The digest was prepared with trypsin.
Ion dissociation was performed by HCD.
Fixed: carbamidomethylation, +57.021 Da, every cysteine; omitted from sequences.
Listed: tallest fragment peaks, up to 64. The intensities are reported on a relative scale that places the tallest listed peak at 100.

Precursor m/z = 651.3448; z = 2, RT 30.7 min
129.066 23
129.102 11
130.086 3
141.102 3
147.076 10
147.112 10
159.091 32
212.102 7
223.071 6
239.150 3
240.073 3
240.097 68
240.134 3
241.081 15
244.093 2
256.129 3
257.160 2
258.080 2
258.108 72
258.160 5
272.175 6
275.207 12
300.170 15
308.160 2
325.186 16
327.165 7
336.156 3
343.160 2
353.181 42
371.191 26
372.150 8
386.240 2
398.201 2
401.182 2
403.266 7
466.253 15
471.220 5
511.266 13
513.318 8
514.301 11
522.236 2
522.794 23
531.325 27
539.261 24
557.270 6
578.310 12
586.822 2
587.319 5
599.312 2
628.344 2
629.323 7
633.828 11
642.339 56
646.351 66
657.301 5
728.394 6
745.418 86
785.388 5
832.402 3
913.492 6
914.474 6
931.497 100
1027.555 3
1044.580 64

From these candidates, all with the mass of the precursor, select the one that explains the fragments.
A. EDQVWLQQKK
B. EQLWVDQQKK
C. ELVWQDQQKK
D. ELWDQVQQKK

Answer: B (EQLWVDQQKK). Totals of matched b and y ions: 5 for A, 14 for B, 6 for C and 5 for D.

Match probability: 0.99
Explained peaks: 129.102 y(1)-H2O | 130.086 y(1)-NH3 | 147.112 y(1) | 159.091 W immonium | 240.097 b(2)-H2O | 241.081 b(2)-NH3 | 244.093 internal-DQ | 257.160 internal-QK | 258.108 b(2) | 272.175 internal-LW-CO | 275.207 y(2) | 300.170 internal-LW | 343.160 internal-VDQ | 353.181 b(3)-H2O | 371.191 b(3) | 372.150 internal-DQQ | 386.240 y(3)-NH3 | 401.182 internal-WVD | 403.266 y(3) | 466.253 y(7)(2+) | 471.220 internal-VDQQ | 514.301 y(4)-NH3 | 522.794 y(8)(2+) | 531.325 y(4) | 539.261 b(4)-H2O | 557.270 b(4) | 578.310 y(9)-NH3(2+) | 586.822 y(9)(2+) | 628.344 y(5)-H2O | 629.323 y(5)-NH3 | 642.339 prec-H2O(2+) | 646.351 y(5) | 728.394 y(6)-NH3 | 745.418 y(6) | 913.492 y(7)-H2O | 914.474 y(7)-NH3 | 931.497 y(7) | 1027.555 y(8)-NH3 | 1044.580 y(8)